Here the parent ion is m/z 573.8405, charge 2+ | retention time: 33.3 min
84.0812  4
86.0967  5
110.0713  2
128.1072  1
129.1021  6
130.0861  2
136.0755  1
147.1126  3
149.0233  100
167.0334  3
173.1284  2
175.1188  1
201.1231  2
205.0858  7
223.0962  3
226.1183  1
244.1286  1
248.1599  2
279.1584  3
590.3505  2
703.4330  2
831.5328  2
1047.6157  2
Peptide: VTDKLTQLTK
Confidence in the match: probable
Modified residues: none
Error: +0.7 ppm
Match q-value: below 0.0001
Protein match: proteasome endopeptidase complex (G4V926)
Location: 55-64
Organism: Schistosoma mansoni
Fragment assignments:
- imm. K-NH3, 84.0812
- imm. L/I, 86.0967
- y1-H2O, 129.1021
- y1-NH3, 130.0861
- y1, 147.1126
- a2, 173.1284
- b2, 201.1231
- y2, 248.1599
- y5, 590.3505
- y6, 703.4330
- y7, 831.5328

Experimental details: Sample organism: Schistosoma mansoni. Recorded for this sample: material: male posterior third (back end); time: adult, 45 days after mouse infection; sex: male. Cleaved with trypsin.